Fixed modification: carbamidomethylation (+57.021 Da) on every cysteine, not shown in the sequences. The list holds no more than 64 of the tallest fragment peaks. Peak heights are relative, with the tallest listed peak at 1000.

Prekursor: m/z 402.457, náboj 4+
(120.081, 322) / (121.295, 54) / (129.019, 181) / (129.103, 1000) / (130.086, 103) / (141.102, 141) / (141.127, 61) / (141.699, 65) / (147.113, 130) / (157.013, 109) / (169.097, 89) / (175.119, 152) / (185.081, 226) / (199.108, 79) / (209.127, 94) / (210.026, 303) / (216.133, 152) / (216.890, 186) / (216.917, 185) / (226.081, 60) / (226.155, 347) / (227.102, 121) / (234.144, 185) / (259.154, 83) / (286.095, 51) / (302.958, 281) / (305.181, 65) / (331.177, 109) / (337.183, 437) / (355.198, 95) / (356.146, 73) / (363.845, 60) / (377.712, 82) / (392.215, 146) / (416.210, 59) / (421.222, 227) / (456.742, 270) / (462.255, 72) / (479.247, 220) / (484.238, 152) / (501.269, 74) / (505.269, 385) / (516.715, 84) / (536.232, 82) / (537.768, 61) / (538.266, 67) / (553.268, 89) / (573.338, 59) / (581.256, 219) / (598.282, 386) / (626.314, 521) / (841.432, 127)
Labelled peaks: immonium F at 120.081 | y1-H2O at 129.103 | y1-NH3 at 130.086 | y1 at 147.113 | b3-H2O²⁺ at 169.097 | int PE-CO at 199.108 | b2-NH3 at 209.127 | y2-H2O at 216.133 | b2 at 226.155 | int PE at 227.102 | y2 at 234.144 | y3 at 305.181 | y10³⁺ at 337.183 | b3 at 355.198 | int PEE at 356.146 | y7²⁺ at 377.712 | y4 at 392.215 | y8²⁺ at 421.222 | y9²⁺ at 456.742 | y5 at 479.247 | b4 at 484.238 | y10²⁺ at 505.269 | b5-NH3 at 581.256 | b5 at 598.282 | y6 at 626.314 | y8 at 841.432
Possible identities:
  KPEENPASKFSSASK	99%
Molecular formula: C69H111N19O25; Theoretical neutral mass: 1605.7999 Da; Share of listed intensity explained: 67%; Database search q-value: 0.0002

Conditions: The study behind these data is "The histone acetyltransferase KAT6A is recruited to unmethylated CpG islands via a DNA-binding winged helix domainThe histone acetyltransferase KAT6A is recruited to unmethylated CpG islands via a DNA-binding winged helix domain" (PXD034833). Biological source: Homo sapiens. Experimental condition: strain: HEK293; material: cells; extract: FLAG immunoprecipitation. Digested with trypsin. Acquired on Q Exactive HF with HCD.